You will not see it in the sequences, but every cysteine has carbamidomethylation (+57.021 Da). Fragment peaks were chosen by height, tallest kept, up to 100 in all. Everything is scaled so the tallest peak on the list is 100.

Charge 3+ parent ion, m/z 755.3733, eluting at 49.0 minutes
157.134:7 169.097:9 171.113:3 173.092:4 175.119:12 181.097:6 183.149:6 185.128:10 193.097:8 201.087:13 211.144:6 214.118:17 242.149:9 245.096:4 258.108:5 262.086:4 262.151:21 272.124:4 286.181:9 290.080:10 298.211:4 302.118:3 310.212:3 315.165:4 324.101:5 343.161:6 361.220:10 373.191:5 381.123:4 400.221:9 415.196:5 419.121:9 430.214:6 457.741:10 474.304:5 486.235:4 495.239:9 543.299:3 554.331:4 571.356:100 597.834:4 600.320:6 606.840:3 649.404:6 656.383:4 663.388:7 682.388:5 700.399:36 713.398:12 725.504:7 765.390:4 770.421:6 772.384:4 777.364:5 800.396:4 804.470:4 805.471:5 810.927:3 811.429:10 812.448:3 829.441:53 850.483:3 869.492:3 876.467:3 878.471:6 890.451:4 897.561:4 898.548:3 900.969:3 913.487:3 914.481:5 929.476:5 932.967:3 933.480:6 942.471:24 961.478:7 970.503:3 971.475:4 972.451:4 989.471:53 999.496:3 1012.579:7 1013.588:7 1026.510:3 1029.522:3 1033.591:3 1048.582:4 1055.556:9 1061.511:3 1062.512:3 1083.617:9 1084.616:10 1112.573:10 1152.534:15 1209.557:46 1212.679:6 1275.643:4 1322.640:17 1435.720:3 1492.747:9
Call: AAAEGPM(ox)KGILGYCEEPLVSR (prob. 99%)
Modifications: oxidation on M7
Chemical formula: C97H158N26O32S2
Theoretical neutral mass: 2263.0977 Da
Error: +0.2 ppm
Explained intensity: 74%
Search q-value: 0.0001
Order taken from the database: P6-M7
Peaks accounted for: 571.356 [y5] | 989.471 [y8] | 829.441 [y7] | 1209.557 [y10] | 700.399 [y6] | 942.471 [b10] | 262.151 [y2] | 1322.640 [y11] | 214.118 [b3] | 1152.534 [y9] | 201.087 [AE internal] | 175.119 [y1] | 361.220 [y3] | 290.080 [CE internal] | 811.429 [y7-H2O] | 1112.573 [b12] | 286.181 [y5 2+] | 419.121 [CEE internal] | 1055.556 [b11] | 495.239 [y8 2+] | 1492.747 [y13] | 961.478 [y17 2+] | 878.471 [b10-CH4SO] | 211.144 [PL internal] | 343.161 [b4] | 430.214 [GPM(ox)K internal] | 183.149 [PL-CO internal] | 474.304 [y4] | 929.476 [y17-CH4SO 2+] | 914.481 [a10] | 258.108 [AEG internal] | 415.196 [b9 2+] | 682.388 [y6-H2O] | 373.191 [PM(ox)K internal] | 324.101 [YC internal] | 486.235 [y8-H2O 2+] | 554.331 [y5-NH3] | 262.086 [CE-CO internal] | 381.123 [GYC internal] | 656.383 [PM(ox)KGIL internal] | 972.451 [y8-NH3] | 315.165 [a4] | 272.124 [AAE internal] | 765.390 [b9-CH4SO] | 173.092 [AE-CO internal] | 245.096 [PM(ox) internal] | 1275.643 [b13] | 1048.582 [b12-CH4SO] | 900.969 [y16-CH4SO 2+] | 543.299 [PM(ox)KGI internal] | 1029.522 [y19-CH4SO 2+] | 932.967 [y16 2+] | 810.927 [y14 2+] | 171.113 [GI internal] | 310.212 [PLV internal] | 1061.511 [y19 2+] | 302.118 [GPM(ox) internal] | 1435.720 [y12]

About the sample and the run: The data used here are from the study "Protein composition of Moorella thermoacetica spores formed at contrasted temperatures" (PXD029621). The sample is from Moorella thermoacetica ATCC 39073. Digested with trypsin. Data were collected with HCD fragmentation on Exactive Plus.